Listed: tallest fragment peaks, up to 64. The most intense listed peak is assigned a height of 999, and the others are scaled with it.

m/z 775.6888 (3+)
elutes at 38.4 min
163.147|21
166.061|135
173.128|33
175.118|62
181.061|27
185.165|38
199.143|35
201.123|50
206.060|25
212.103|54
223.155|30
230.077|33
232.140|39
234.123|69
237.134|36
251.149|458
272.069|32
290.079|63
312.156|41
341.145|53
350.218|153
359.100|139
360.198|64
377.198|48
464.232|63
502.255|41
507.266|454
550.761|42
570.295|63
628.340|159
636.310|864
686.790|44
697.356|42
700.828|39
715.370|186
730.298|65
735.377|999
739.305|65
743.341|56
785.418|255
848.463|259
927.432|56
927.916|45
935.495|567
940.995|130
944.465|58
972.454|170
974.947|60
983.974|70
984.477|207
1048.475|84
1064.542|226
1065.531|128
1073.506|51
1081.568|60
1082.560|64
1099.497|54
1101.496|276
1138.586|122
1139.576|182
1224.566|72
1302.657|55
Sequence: AGTELRSPC[+57.0215]EC[+57.0215]ESLVEFQGR
Posterior probability: 99%
Modified residues: carbamidomethylation on C9 and carbamidomethylation on C11
Chemical formula: C95H153N29O35S2
Precursor error: -3.4 ppm
Source protein: Matrilin-4 (MATN4, O95460)
Location: 573-592
Protein's organism: Homo sapiens
Order not fixed by the main ion series: A1-T3, E4-R6, P8-C9
Peak assignments: internal-SL-CO 173.128; y1 175.118; internal-SL 201.123; b3-H2O 212.103; y2 232.140; internal-C[+57.0215]E-H2O 272.069; internal-C[+57.0215]E 290.079; b4-H2O 341.145; y3 360.198; y4 507.266; b6 628.340; y5 636.310; b12-H2O++ 686.790; b7-H2O 697.356; b7 715.370; b13-H2O++ 730.298; y6 735.377; b13++ 739.305; y7 848.463; y8 935.495; a9 944.465; b9 972.454; y16-H2O++ 974.947; y17++ 1048.475; y9 1064.542; a10 1073.506; b10 1101.496; y10 1224.566

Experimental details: The sample is from Homo sapiens. Experimental condition: material: urine; method: MStern blot, Q Exactive, 75 min gradient, DDA. Fragmentation mode: HCD.